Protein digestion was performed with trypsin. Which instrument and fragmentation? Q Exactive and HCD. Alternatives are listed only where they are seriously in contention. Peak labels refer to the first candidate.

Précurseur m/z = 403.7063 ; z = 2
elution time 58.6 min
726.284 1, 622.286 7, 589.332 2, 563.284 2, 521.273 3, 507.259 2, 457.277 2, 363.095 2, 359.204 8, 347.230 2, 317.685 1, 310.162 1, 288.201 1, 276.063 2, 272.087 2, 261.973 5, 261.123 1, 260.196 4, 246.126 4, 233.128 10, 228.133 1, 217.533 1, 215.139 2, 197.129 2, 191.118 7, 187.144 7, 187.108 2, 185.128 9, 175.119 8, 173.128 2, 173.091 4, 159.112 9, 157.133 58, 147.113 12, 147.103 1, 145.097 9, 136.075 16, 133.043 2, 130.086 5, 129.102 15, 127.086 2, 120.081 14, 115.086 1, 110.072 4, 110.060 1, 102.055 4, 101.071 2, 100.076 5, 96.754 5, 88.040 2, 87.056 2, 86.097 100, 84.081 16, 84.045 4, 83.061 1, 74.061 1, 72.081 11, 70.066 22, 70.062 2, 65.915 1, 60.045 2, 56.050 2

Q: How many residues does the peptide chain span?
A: 7 residues in total.

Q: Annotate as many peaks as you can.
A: 60.045 [immonium S], 84.081 [immonium K-NH3], 86.097 [immonium L/I], 88.040 [immonium D], 129.102 [y1-H2O], 130.086 [y1-NH3], 133.043 [immonium C(cam)], 147.113 [y1], 157.133 [a2], 185.128 [b2], 260.196 [y2], 276.063 [int. DC(cam)], 347.230 [y3], 363.095 [int. DC(cam)S], 507.259 [y4], 622.286 [y5]

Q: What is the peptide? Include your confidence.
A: ALDC(cam)SLK, probability 99%